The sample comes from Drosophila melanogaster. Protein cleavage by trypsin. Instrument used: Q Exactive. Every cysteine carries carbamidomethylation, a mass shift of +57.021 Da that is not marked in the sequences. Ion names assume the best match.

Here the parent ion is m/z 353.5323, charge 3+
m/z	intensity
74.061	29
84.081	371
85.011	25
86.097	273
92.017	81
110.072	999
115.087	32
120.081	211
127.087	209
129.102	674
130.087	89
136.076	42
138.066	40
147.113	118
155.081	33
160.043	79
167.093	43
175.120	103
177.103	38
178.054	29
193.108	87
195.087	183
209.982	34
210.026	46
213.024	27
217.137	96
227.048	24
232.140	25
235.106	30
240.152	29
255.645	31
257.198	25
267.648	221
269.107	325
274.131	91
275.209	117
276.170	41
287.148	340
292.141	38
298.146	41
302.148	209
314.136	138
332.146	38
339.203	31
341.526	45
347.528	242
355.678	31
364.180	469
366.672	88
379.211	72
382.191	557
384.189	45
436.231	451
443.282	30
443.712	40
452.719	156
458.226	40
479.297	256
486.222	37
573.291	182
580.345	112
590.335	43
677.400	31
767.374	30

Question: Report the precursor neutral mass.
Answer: 1057.575 Da, the result of (m/z minus 1.00728) times 3.

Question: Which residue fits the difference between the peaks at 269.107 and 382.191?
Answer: A difference of 113.084 is observed; it matches leucine or isoleucine (L/I), residue mass 113.084.

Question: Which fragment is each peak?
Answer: 110.07 [imm H], 129.10 [y_1-H2O], 382.19 [b_3], 364.18 [b_3-H2O], 84.08 [imm K-NH3], 269.11 [b_2], 86.10 [imm L/I], 479.30 [y_4], 347.53 [precursor-H2O+++], 120.08 [imm F], 147.11 [y_1], 275.21 [y_2], 580.35 [y_5], 130.09 [y_1-NH3], 276.17 [internal FK], 339.20 [y_6++], 677.40 [y_6], 240.15 [y_4++], 74.06 [y_1++], 257.20 [y_2-H2O]

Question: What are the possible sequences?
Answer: HMLPTGFKK, firm
Likely interfering peptide: GPHGHHGFGR [z=3] - 155.08 [b_2], 175.12 [y_1], 232.14 [y_2], 292.14 [b_3], 379.21 [y_3], 436.23 [y_4], 486.22 [b_5], 573.29 [y_5], 767.37 [y_7]